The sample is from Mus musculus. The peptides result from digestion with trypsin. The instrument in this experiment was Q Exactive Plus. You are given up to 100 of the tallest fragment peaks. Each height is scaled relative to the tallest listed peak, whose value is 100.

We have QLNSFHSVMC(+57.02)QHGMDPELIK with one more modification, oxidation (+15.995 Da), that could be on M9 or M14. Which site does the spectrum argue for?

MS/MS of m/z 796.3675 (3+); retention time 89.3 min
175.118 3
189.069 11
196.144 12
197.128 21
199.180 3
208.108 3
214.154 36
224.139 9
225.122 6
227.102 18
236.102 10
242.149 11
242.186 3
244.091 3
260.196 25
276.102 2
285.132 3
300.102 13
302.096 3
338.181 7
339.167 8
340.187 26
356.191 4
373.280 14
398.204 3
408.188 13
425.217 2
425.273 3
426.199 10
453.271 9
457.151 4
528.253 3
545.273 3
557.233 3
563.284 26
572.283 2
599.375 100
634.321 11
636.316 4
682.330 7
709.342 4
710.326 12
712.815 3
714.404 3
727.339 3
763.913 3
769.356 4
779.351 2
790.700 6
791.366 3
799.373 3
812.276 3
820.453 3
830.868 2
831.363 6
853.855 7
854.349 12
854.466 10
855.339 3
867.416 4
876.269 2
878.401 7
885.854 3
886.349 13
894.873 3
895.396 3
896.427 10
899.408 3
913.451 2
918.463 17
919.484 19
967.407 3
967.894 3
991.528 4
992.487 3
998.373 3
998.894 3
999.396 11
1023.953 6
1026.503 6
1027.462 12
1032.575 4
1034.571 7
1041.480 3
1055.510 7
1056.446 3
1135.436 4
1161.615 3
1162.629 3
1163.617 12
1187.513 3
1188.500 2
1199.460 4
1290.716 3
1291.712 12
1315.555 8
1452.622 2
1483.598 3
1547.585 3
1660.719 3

Ion(s) y9++ at 528.253, y8 at 918.463 and y9 at 1055.510: match for M14, no match for M9. Modified at M14: QLNSFHSVMC(+57.02)QHGM(+15.99)DPELIK.

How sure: 99%
Assigned peaks: a2 214.154, b2-H2O 224.139, b2-NH3 225.122, internal-PE 227.102, b2 242.149, y2-H2O 242.186, y2 260.196, internal-FH 285.132, b3-H2O 338.181, b3-NH3 339.167, internal-PEL 340.187, b3 356.191, y3 373.280, b4-H2O 425.217, b4-NH3 426.199, internal-PELI 453.271, internal-HGM(+15.99)D 457.151, y9++ 528.253, b5-H2O 572.283, y5 599.375, b6-H2O 709.342, b6-NH3 710.326, y6 714.404, b6 727.339, p-NH3+++ 790.700, y14++ 830.868, b15-H2O++ 885.854, b15-NH3++ 886.349, b15++ 894.873, b8-NH3 896.427, y15++ 899.408, b8 913.451, y8 918.463, b17-H2O++ 998.894, b17-NH3++ 999.396, b9-NH3 1027.462, y9 1055.510, b10-NH3 1187.513, b11-NH3 1315.555, b12-NH3 1452.622, y14 1660.719